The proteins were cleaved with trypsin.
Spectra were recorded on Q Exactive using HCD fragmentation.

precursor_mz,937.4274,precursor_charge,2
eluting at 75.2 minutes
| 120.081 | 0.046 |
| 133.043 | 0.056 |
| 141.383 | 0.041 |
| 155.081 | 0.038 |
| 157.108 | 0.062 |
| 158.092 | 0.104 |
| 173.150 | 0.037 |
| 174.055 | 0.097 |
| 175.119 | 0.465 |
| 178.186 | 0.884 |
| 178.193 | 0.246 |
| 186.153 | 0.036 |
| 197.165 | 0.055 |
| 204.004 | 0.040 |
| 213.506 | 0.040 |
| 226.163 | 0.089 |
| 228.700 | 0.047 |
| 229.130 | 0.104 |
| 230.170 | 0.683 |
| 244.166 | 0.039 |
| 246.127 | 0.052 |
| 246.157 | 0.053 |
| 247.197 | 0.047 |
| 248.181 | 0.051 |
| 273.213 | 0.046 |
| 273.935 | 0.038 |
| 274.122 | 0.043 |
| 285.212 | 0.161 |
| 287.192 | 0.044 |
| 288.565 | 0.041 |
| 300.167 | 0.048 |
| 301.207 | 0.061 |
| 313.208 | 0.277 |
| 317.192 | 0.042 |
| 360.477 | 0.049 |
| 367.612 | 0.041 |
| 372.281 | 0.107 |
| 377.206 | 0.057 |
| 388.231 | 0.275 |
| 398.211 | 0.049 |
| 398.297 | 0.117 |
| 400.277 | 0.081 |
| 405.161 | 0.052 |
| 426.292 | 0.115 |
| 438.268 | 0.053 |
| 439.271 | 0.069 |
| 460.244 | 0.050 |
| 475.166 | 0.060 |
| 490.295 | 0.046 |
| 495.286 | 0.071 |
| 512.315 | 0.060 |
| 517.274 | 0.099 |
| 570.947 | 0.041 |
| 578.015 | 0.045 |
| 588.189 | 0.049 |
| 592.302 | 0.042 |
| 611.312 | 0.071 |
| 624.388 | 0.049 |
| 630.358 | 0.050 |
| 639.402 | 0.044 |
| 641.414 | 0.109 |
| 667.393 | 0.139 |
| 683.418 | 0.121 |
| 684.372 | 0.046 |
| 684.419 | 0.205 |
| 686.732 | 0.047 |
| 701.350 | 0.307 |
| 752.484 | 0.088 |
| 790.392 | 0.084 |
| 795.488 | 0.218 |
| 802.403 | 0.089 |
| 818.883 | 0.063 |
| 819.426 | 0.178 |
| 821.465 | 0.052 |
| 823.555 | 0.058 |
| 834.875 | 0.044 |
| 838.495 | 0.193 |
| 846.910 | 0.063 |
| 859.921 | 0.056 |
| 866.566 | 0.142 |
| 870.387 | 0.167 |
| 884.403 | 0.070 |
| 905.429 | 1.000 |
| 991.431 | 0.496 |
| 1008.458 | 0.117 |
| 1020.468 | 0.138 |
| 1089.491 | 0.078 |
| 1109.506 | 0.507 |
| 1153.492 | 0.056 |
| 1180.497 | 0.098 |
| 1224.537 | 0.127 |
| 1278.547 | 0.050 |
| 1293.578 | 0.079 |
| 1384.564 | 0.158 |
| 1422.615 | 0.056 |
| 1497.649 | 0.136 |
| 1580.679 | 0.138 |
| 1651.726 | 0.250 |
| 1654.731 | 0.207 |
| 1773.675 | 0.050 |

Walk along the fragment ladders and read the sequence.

The neutral mass calculated from the precursor m/z 937.4274 and charge 2+ is 1872.840 Da.

Series: y; read from: C-terminus; start: water plus a proton (19.018):
y1 175.119: +156.101 = R
y2 246.157: +71.038 = A
y3 317.192: +71.035 = A
y4 388.231: +71.039 = A
y5 517.274: +129.043 = E
y6 630.358: +113.084 = L/I
y7 790.392: +160.034 = C(+57.02)
y ion 1008.458: +218.066 = a gap that could be A + M(+15.99), or M + S
y ion 1109.506: +101.048 = T
y ion 1224.537: +115.031 = D
y ion 1384.564: +160.027 = C(+57.02)
y ion 1497.649: +113.085 = L/I
The whole peptide (MH+) lies 376.20 above the last y ion, matching M(+15.99) with the terminal +229.16

b-ion ladder, read starting at the N-terminus, from a single proton (1.007):
b1 377.206: +376.199 = M(+15.99) with the terminal +229.16
b2 490.295: +113.089 = L/I

What the steps support is [TMT6plex]-M[Oxidation]LC[Carbamidomethyl]DT<218.066>C[Carbamidomethyl]LEAAAR; they leave the rest open. Read L as L or I.

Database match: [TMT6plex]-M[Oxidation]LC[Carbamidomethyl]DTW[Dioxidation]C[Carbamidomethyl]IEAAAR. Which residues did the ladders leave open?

W[Dioxidation] weighs 218.069, for the gap of 218.066.
Peptide mass: 1872.837 Da (calculated).

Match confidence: high, 90%
Matched peaks:
imm C(cam): 133.043
y1-H2O: 157.108
y1-NH3: 158.092
y1: 175.119
y2-NH3: 229.130
whole tag: 230.170
y2: 246.157
y3-NH3: 300.167
y3: 317.192
b1: 377.206
y4: 388.231
b2-CH4SO: 426.292
b2: 490.295
y5: 517.274
y6: 630.358
b4-CH4SO: 701.350
y7: 790.392
b5-CH4SO: 802.403
p-CH4SO(2+): 905.429
y8-NH3: 991.431
y8: 1008.458
b6-CH4SO: 1020.468
y9: 1109.506
b7-CH4SO: 1180.497
y10: 1224.537
b8-CH4SO: 1293.578
y11: 1384.564
y12: 1497.649